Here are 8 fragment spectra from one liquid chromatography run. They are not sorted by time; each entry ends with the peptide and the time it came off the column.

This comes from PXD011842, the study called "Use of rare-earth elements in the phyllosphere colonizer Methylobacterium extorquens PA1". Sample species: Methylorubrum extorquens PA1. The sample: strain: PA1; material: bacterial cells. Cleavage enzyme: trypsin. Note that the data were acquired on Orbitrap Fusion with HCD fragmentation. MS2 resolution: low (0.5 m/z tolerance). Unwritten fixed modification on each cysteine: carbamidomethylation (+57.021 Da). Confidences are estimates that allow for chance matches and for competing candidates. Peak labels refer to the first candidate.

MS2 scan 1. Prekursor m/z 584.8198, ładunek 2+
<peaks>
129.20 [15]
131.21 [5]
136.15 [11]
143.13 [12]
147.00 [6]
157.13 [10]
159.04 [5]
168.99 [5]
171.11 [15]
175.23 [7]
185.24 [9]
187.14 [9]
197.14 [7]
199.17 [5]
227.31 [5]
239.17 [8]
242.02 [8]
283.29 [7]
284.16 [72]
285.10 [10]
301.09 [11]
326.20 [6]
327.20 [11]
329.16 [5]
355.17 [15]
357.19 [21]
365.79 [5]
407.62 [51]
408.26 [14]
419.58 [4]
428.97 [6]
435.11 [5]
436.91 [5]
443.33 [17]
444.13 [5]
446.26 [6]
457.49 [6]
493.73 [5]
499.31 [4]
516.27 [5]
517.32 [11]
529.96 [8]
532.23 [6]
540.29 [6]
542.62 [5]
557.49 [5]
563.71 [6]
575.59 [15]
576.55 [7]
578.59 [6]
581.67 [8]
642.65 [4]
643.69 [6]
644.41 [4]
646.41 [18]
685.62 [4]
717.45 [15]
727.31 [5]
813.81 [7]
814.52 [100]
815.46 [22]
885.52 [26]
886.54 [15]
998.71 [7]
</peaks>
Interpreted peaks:
143.13	a2
157.13	y1-H2O
171.11	b2
175.23	y1
284.16	b3
327.20	a4
355.17	b4
407.62	y8++
443.33	y9++
446.26	y4
499.31	y5-H2O
517.32	y5
646.41	y6
717.45	y7
814.52	y8
815.46	y8 isotope
885.52	y9
886.54	y9 isotope
998.71	y10
Candidates:
#1 GLIAPAEAEAAR (confidence 99%)
tR = 40.8 min

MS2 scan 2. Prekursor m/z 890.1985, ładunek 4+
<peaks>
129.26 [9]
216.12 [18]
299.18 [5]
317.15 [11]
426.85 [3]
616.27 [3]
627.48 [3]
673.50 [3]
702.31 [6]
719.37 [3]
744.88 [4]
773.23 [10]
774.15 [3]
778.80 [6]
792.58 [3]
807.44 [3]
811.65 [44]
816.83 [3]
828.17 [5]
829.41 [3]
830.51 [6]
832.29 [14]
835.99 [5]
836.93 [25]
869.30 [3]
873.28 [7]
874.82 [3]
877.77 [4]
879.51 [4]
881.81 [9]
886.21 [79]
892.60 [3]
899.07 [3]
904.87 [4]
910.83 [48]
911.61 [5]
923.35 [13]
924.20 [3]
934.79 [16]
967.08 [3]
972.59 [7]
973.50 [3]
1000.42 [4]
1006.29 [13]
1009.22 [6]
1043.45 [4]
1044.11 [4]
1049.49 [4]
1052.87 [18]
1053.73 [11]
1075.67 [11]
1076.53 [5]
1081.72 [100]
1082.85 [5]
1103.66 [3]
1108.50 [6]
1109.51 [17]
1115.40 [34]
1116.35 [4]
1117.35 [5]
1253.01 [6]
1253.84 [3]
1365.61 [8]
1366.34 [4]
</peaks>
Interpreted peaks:
216.12	b2
299.18	b3-H2O
317.15	b3
426.85	y7++
627.48	y5
773.23	y14++
830.51	y15++
910.83	y26+++
923.35	y8 or y17++
1006.29	y29+++
1009.22	y19++
1052.87	y20++
1365.61	y26++
Candidates:
#1 SKTPETNAPQGNTQSGDGKDTARPVPAPQVQPQR (confidence 98%)
tR = 25.8 min

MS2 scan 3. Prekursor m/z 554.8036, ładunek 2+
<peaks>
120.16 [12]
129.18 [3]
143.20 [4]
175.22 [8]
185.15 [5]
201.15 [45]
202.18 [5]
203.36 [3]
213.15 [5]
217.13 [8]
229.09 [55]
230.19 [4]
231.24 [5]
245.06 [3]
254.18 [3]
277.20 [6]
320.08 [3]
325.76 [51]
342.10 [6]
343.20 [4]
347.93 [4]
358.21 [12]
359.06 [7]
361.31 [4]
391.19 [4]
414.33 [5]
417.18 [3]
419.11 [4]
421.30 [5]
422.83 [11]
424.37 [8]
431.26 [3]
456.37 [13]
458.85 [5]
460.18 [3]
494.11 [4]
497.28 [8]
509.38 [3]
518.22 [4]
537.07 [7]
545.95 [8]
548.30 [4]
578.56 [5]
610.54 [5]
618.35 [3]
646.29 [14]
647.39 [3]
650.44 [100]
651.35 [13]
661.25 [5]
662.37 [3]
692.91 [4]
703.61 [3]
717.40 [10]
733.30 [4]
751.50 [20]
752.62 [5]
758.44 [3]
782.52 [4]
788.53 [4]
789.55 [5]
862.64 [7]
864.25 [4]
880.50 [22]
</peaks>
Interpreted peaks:
175.22	y1
201.15	a2
229.09	b2
325.76	y6++
358.21	b3
431.26	a4
456.37	y4
650.44	y6
651.35	y6 isotope
751.50	y7
752.62	y7 isotope
880.50	y8
Candidates:
#1 VEETPPPIAR (confidence 99%)
tR = 32.8 min

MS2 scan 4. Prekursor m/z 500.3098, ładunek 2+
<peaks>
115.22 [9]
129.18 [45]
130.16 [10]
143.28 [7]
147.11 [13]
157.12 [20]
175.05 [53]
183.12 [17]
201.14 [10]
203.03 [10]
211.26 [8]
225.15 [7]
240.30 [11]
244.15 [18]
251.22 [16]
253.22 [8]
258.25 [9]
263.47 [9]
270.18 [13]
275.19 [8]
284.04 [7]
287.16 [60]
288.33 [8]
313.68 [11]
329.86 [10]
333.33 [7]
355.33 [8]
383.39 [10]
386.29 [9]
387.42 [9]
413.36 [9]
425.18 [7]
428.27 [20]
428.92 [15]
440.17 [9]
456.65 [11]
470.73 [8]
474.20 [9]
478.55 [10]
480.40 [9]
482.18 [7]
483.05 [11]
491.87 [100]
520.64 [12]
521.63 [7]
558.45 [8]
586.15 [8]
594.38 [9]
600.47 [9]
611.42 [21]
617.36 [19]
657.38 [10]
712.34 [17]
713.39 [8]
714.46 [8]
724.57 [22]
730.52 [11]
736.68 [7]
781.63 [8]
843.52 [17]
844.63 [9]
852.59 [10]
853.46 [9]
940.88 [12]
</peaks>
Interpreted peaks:
129.18	a1
157.12	y1-H2O
175.05	y1
253.22	b2-NH3
258.25	y2-H2O
270.18	b2
355.33	a3
383.39	b3
480.40	b4
594.38	b5-NH3
611.42	b5
617.36	y5
724.57	b6
730.52	y6
843.52	y7
844.63	y7 isotope
Candidates:
#1 RLLPMLTR (confidence 99%)
tR = 44.4 min

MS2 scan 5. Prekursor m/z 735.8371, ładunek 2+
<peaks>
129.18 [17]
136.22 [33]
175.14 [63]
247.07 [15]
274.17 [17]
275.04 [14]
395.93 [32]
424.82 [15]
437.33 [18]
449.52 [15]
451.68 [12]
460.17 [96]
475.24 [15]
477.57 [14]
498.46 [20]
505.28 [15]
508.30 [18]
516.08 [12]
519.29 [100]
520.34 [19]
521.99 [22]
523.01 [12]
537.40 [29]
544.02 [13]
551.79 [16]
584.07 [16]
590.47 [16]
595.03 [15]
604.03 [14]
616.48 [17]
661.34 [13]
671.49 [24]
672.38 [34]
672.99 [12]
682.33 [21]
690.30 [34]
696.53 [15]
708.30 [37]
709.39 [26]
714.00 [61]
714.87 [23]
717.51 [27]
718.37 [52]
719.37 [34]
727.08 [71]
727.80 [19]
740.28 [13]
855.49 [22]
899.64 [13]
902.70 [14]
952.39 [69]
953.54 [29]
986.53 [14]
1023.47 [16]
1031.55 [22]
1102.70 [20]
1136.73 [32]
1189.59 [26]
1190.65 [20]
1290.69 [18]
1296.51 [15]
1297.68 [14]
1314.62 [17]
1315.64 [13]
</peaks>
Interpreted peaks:
175.14	y1
247.07	b2-H2O
395.93	y6++
460.17	y7++
519.29	y4
520.34	y4 isotope
604.03	y10++
727.08	prec-H2O++
952.39	b8
953.54	b8 isotope
1023.47	b9
1031.55	y8-NH3
1136.73	b10
1189.59	y10-NH3
1190.65	y10-NH3 isotope
1290.69	y11-NH3
1296.51	b11
1297.68	b11 isotope
Candidates:
#1 YTSAEERDALCR (confidence 99%)
tR = 22.1 min

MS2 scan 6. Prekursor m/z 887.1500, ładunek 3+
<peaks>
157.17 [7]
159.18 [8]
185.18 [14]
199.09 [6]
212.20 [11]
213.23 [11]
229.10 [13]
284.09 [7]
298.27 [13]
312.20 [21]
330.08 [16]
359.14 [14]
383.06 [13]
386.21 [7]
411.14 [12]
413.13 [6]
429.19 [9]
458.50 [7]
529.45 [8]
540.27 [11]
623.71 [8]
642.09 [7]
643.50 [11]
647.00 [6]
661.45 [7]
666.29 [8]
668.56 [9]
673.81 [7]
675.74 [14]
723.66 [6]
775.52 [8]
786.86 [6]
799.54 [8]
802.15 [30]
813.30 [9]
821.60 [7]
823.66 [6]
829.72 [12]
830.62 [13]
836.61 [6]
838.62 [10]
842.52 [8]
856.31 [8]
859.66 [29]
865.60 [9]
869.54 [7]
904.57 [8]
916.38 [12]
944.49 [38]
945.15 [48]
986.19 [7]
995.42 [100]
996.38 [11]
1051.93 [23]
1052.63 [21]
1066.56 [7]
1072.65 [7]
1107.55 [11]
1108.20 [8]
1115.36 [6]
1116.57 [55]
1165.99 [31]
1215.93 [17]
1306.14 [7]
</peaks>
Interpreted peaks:
157.17	y1-H2O
213.23	b2-H2O
312.20	b3-H2O
330.08	b3
411.14	b4-H2O
429.19	b4
540.27	b5-H2O
643.50	y6-H2O or a6
661.45	y6
802.15	y14++
859.66	y15++
916.38	y16++
944.49	y17++
986.19	y18-H2O++
995.42	y18++
1051.93	y19++
1066.56	y9
1116.57	y20++
1165.99	y21++
Candidates:
#1 ETVVEITGLDRPGLLYELTTGLNR (confidence 99%)
tR = 99.1 min

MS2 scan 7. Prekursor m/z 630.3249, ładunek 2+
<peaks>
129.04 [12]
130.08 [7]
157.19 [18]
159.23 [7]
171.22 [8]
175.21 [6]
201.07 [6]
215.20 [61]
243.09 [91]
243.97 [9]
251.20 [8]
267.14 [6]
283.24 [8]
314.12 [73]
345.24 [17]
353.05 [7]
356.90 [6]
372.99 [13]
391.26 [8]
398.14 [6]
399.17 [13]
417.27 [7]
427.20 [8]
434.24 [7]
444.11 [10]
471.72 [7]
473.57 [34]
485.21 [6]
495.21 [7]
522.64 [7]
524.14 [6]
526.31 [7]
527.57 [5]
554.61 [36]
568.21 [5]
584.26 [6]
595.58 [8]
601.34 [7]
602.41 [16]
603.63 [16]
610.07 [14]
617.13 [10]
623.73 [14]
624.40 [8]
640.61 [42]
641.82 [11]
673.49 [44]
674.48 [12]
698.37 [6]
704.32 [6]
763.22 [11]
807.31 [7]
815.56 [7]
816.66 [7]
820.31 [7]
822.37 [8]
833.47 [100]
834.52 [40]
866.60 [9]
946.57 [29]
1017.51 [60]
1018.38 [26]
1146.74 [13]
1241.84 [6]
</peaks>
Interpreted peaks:
157.19	y1-H2O
175.21	y1
215.20	a2
243.09	b2
314.12	b3
345.24	y3
399.17	a4
417.27	y7++
427.20	b4
473.57	y4
584.26	y5-H2O
602.41	y5
673.49	y6
674.48	y6 isotope
815.56	y7-H2O
833.47	y7
834.52	y7 isotope
946.57	y8
1017.51	y9
1018.38	y9 isotope
1146.74	y10
Candidates:
#1 IEAICAEQGLR (confidence 99%)
tR = 42.9 min

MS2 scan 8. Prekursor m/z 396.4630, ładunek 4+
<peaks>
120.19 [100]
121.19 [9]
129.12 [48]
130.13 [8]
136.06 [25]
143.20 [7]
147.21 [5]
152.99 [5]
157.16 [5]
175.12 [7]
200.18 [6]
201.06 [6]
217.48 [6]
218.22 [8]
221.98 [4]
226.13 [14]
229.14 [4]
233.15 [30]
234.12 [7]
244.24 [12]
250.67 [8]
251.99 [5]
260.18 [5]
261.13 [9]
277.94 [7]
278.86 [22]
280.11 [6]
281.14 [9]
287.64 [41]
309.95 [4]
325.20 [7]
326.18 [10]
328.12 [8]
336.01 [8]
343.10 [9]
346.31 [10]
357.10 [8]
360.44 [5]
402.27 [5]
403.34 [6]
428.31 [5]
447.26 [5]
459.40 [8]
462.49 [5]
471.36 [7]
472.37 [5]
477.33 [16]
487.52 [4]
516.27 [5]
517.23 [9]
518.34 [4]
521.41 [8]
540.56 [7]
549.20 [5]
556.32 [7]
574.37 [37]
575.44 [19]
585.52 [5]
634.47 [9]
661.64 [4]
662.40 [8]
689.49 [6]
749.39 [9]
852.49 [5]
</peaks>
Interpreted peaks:
120.19	immonium F
129.12	y1-H2O
136.06	immonium Y
147.21	y1
200.18	y2-H2O
218.22	y2
233.15	a2
261.13	b2
287.64	y5++
346.31	y3
477.33	y4
556.32	y5-H2O
574.37	y5
689.49	y6
852.49	y7
Candidates:
#1 FIDKVGAYDPMKAK (confidence 99%)
tR = 40.1 min